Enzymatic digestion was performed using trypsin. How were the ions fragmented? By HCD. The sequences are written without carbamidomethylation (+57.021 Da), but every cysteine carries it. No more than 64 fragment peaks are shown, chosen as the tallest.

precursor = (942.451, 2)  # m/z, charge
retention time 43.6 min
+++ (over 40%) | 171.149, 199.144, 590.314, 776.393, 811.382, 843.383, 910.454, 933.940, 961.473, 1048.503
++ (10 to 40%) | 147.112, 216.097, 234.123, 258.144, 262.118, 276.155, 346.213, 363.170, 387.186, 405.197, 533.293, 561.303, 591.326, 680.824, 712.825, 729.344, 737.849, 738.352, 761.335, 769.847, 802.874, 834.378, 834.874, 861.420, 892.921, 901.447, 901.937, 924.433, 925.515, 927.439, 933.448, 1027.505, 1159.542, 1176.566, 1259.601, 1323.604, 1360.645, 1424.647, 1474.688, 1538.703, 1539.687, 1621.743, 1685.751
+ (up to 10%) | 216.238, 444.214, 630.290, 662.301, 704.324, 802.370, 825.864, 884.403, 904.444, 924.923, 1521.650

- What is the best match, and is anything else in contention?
  1. VVFNTM[Oxidation]QSGQWGKEEK	confident, 99%

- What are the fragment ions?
  147.11 -> y1; 171.15 -> a2; 199.14 -> b2; 216.10 -> int(NT); 234.12 -> int(FN-CO); 258.14 -> y2-H2O; 262.12 -> int(FN); 276.16 -> y2; 346.21 -> b3; 387.19 -> y3-H2O; 405.20 -> y3; 533.29 -> y4; 561.30 -> b5; 590.31 -> y5; 662.30 -> y11^2+; 680.82 -> y12-CH4SO^2+; 712.83 -> y12^2+; 737.85 -> y13-CH4SO^2+; 738.35 -> y13-CH4SO^2+ isotope; 761.34 -> y13-NH3^2+; 769.85 -> y13^2+; 776.39 -> y6; 811.38 -> y14-CH4SO^2+; 834.38 -> y14-H2O^2+; 834.87 -> y14-NH3^2+; 843.38 -> y14^2+; 884.40 -> y15-NH3^2+; 892.92 -> y15^2+; 904.44 -> y7; 910.45 -> precursor-CH4SO^2+; 933.45 -> precursor-H2O^2+; 933.94 -> precursor-NH3^2+; 961.47 -> y8; 1048.50 -> y9; 1159.54 -> y10-NH3; 1176.57 -> y10; 1259.60 -> y11-CH4SO; 1323.60 -> y11; 1360.65 -> y12-CH4SO; 1424.65 -> y12; 1474.69 -> y13-CH4SO; 1521.65 -> y13-NH3; 1538.70 -> y13; 1685.75 -> y14

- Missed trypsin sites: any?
  1: after K13.

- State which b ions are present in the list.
  b2, b3 and b5.